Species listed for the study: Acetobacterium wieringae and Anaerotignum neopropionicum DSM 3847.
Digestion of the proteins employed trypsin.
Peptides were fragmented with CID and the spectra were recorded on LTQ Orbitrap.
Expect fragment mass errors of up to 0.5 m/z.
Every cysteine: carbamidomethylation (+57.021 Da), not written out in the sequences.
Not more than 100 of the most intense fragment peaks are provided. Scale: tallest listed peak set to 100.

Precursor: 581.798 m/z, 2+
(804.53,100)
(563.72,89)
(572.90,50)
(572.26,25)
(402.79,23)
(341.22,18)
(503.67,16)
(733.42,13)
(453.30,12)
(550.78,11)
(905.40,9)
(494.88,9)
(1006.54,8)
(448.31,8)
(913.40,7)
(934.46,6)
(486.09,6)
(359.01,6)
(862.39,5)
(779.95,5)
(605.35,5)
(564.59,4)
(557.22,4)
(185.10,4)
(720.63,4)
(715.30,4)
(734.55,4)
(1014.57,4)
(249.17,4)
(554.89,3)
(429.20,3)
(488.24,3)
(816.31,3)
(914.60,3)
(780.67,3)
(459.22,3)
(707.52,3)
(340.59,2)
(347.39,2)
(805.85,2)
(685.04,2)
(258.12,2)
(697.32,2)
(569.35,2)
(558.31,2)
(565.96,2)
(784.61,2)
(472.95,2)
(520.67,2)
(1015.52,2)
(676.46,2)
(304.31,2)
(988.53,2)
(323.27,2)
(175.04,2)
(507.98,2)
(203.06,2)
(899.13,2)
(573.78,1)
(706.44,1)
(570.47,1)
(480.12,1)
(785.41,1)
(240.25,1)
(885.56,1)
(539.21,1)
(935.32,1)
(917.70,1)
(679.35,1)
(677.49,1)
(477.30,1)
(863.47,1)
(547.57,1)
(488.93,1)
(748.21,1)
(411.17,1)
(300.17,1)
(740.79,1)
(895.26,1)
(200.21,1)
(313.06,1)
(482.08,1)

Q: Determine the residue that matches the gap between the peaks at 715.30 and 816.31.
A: Observed difference: 101.01. Matching residue: threonine (T). Residue mass: 101.05.

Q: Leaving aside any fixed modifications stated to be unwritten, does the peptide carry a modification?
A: Nope.

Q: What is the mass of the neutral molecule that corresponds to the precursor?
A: It comes to 1161.581 Da, via (m/z − 1.00728) × 2.

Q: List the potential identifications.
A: GVTTPCVTTAR
Confidence: very high

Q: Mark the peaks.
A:
347.39  y3 +TAR
448.31  y4 +T
707.52  y6 +CV
804.53  y7 +P
402.79  y7^2
905.40  y8 +T
453.30  y8^2
1006.54  y9 +T
503.67  y9^2
258.12  b3 +GVT
715.30  b7
816.31  b8 +T
494.88  y9-18^2
341.22  b4-18
697.32  b7-18
572.90  precursor-18^2

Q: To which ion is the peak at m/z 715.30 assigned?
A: It is b7 at m/z 715.30: the first 7 residues (GVTTPCV), charge 1+.

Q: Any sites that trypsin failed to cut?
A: No, none.

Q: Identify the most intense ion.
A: Identity of m/z 804.53: y7 - the last 7 residues (PCVTTAR), charge 1+.